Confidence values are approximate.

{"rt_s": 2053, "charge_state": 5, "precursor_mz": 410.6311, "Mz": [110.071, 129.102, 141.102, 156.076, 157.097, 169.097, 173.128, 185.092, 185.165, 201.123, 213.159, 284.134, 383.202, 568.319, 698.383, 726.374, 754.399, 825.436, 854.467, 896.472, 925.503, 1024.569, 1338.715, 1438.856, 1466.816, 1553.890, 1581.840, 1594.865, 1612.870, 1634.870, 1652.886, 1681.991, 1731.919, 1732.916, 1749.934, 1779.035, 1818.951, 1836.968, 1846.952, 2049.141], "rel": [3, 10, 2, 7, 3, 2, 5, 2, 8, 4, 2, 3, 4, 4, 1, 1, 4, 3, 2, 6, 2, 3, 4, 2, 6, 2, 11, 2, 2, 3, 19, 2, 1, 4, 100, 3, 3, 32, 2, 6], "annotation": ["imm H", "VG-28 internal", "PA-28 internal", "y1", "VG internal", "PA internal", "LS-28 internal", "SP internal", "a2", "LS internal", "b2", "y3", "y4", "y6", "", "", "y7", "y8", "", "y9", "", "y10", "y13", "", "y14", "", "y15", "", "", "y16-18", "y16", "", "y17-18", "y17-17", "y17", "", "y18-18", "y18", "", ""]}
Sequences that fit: {"VLSPADKTNVKAAWGKVGAH": "almost certain"}
Modifications: none
Theoretical neutral mass: 2048.1167 Da
Explained intensity: 91%
Bonds covered: 14 of 19
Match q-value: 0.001
Protein: Hemoglobin subunit alpha (HBA1, P69905)
Location: 2-21
Organism: Homo sapiens
Stretches of unproven order: V1-L2, T8-V10, G15-K16, G18-A19

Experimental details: Sample species: Homo sapiens. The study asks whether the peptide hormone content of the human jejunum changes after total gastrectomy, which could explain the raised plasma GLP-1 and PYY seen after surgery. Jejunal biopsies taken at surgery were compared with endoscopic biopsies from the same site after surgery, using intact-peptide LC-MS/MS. The peptides were analyzed without enzymatic digestion. These spectra were measured on Q Exactive.